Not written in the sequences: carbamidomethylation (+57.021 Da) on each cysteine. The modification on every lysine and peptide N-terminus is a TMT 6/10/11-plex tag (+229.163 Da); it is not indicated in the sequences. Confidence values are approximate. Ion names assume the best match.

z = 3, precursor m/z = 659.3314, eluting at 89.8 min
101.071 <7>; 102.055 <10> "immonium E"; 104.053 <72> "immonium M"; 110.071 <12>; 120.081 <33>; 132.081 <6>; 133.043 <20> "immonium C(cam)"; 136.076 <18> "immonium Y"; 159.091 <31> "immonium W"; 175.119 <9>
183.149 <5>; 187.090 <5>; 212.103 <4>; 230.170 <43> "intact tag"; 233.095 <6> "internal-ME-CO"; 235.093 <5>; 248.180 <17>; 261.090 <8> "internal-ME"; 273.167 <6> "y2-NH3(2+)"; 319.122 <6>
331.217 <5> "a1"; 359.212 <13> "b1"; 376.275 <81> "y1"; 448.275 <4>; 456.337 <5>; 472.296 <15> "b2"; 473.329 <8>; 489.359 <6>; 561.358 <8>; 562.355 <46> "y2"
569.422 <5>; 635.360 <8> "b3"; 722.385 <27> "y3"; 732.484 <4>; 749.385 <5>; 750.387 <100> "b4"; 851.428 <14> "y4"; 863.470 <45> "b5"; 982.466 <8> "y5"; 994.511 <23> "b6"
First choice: ELYDIMMECWK, very strong
Modified residues: only the fixed ones
Molecular formula: C83[13C]8H140N16[15N]2O24S3
Precursor error: +3.3 ppm
Bond coverage: 10 of 10
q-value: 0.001
Taxon: Oreochromis niloticus
Observed mass: 1974.972 Da
Order not shown by the fragments: none

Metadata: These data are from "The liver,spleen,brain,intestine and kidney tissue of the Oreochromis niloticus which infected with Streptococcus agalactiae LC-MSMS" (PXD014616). Sample species: Oreochromis niloticus niloticus. Nile tilapia were infected with a virulent Streptococcus agalactiae strain (HN016) or its attenuated passage-derived strain (YM001), alongside uninfected controls, to study how the pathogen causes acute meningitis. Host tissues were analysed by TMT-labelled quantitative proteomics with high-pH peptide fractionation. Recorded for this sample: fraction: 10. Cleavage enzyme: trypsin. Setup: Q Exactive, HCD.